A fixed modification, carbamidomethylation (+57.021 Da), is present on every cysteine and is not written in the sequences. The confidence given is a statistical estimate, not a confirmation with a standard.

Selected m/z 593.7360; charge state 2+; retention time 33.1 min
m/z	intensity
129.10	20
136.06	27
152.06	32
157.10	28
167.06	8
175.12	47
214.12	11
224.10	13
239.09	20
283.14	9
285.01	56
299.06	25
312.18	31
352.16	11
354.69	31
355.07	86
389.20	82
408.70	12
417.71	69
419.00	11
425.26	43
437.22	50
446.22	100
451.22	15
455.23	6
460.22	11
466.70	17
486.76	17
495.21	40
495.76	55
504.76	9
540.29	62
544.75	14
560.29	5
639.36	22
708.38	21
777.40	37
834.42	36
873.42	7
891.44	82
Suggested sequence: VGGS[Phospho]S[Phospho]VDLHR
Reliability: 0.99
Not ruled out: none
Modifications: phosphorylation on S4 and phosphorylation on S5 | Precursor mass error: -0.5 ppm | Share of listed intensity explained: 31% | Bond coverage: 7 of 9 | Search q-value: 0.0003 | Protein: Catenin delta-1 (CTNND1, O60716) | Measured neutral mass: 1185.457 Da
Peak annotations:
* 129.10 = a2
* 157.10 = b2
* 175.12 = y1
* 214.12 = b3
* 283.14 = b4-98
* 312.18 = y2
* 354.69 = y6-98(2+)
* 425.26 = y3
* 466.70 = y8-98(2+)
* 495.21 = y9-98(2+)
* 540.29 = y4
* 544.75 = p-98(2+)
* 639.36 = y5
* 708.38 = y6-98

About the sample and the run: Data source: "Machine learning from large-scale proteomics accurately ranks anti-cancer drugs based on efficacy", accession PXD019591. The sample is from Homo sapiens. Conditions of this sample: material: cancer cell line. Digested with trypsin. Acquisition instrument: Q Exactive Plus.